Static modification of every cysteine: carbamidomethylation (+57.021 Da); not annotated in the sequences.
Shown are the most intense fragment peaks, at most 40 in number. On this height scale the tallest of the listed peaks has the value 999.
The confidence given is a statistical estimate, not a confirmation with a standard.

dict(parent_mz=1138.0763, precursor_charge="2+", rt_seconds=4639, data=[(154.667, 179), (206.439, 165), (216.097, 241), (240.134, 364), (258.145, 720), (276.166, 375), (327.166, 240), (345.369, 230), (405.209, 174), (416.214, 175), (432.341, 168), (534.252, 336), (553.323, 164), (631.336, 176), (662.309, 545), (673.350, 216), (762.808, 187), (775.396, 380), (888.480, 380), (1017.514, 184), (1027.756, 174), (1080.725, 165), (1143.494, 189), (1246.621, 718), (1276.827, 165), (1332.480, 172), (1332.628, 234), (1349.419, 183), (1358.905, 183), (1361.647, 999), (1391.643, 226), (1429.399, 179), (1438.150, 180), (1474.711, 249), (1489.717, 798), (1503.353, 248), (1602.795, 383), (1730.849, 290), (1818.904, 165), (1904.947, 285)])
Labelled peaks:
216.097 → internal SQ
240.134 → b3-H2O
258.145 → b3
276.166 → y2
405.209 → y3
416.214 → internal LSSQ
534.252 → y4
662.309 → y5
673.350 → b7
775.396 → y6
888.480 → y7
1017.514 → y8
1246.621 → y10
1361.647 → y11
1489.717 → y12
1602.795 → y13
1730.849 → y14
Assignment: VASLSSQLQDTQELLQEETR (prob. 99%)
Chemical formula: C94H159N27O38; Share of listed intensity explained: 62%; Backbone bonds with an ion: 13 of 19; Organism: Homo sapiens

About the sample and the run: In terms of species, the sample is from Homo sapiens. Sample conditions: clinical group: histologically normal; time: adult; material: colon; extract: basic reversed-phase peptide fractionation; method: basic reversed-phase fractionation, LTQ Orbitrap Elite; fraction: 07. The experiment used HCD for fragmentation.